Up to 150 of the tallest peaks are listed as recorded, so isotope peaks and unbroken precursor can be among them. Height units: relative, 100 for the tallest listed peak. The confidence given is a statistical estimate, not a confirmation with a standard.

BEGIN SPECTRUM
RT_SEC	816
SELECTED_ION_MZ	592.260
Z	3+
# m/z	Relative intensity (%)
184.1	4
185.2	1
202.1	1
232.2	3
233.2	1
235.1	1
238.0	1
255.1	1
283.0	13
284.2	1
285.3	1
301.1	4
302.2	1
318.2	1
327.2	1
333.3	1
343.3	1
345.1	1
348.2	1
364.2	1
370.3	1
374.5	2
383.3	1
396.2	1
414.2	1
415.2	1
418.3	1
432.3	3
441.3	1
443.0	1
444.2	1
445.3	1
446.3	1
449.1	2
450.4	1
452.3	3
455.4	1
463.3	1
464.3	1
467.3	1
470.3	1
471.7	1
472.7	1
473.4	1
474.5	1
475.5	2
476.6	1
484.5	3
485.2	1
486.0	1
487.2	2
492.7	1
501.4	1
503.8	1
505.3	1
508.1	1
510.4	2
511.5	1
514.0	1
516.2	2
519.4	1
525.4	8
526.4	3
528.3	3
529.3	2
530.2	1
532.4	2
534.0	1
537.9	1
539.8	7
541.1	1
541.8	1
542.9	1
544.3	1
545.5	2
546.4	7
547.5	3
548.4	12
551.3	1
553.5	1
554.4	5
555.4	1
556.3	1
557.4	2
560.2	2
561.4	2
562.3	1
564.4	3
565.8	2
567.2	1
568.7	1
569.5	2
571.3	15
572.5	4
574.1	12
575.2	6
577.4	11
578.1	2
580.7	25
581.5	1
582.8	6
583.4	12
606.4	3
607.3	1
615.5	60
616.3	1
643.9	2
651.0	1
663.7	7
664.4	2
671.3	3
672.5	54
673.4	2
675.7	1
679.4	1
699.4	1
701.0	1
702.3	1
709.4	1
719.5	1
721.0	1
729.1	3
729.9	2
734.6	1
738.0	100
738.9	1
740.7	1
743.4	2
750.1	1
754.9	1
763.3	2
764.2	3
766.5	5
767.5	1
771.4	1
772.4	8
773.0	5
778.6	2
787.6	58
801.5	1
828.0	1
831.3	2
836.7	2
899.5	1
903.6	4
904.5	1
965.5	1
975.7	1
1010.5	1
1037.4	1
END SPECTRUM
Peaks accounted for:
  184.1 b2-H2O
  232.2 y2
  283.0 b3-H2O
  301.1 b3
  432.3 b4
  452.3 y9²⁺
  525.4 y15³⁺
  528.3 b5-H2O
  546.4 b5
  547.5 b5+i
  548.4 y16-H2O³⁺
  615.5 y12²⁺
  672.5 y13²⁺
  738.0 y14²⁺
  766.5 y8
  767.5 y8+i
  772.4 b15²⁺
  787.6 y15²⁺
  903.6 y9
  904.5 y9+i
Assignment: [Carbamidomethyl]-GSVMNPNDHPHGGGEGR
Estimated confidence: moderate, 75%
Observed mass: 1773.758 Da

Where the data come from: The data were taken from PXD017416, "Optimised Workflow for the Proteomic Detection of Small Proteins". The biological material was derived from Bacillus subtilis subsp. subtilis str. 168. Conditions of this sample: strain: 168 trp+; material: cells; extract: trypsin digest; method: LTQ Orbitrap Elite, CID. The digesting enzyme was trypsin. These are CID spectra. Fragment tolerance: 0.5 m/z.